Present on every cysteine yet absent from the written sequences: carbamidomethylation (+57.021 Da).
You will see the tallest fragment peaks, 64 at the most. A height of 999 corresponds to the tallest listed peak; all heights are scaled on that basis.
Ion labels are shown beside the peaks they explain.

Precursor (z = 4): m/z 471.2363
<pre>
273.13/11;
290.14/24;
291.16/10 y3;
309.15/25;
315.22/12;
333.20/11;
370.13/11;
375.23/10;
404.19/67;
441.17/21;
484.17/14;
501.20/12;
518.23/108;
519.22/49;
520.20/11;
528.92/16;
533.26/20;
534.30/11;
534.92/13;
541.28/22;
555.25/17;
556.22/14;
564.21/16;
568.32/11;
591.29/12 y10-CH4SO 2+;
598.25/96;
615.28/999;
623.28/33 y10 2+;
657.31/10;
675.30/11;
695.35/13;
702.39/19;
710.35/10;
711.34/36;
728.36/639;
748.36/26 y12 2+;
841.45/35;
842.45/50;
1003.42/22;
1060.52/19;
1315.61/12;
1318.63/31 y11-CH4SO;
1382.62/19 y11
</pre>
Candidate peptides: {"VVSTLHIQHQDWM(ox)SGK": "85%"}
Modified residues: oxidation on M13; Molecular formula: C82H128N24O25S; Calculated monoisotopic mass: 1880.9203 Da; Precursor mass error: -2.2 ppm; Explained intensity: 5%; Precursor neutral mass: 1880.916 Da; Order not shown by the fragments: V1-T4, I7-M13, S14-K16

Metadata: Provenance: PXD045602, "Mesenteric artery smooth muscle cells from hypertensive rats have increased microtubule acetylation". The sample is from Rattus norvegicus. The sample: material: mesenteric artery; extract: anti-acetylated tubulin immunoprecipitation, trypsin and Glu-C digest. Digestion: trypsin. Measurements were performed with timsTOF Pro as the instrument. The peak lists were processed by MaxQuant, which moves fragments of known charge to their 1+ m/z.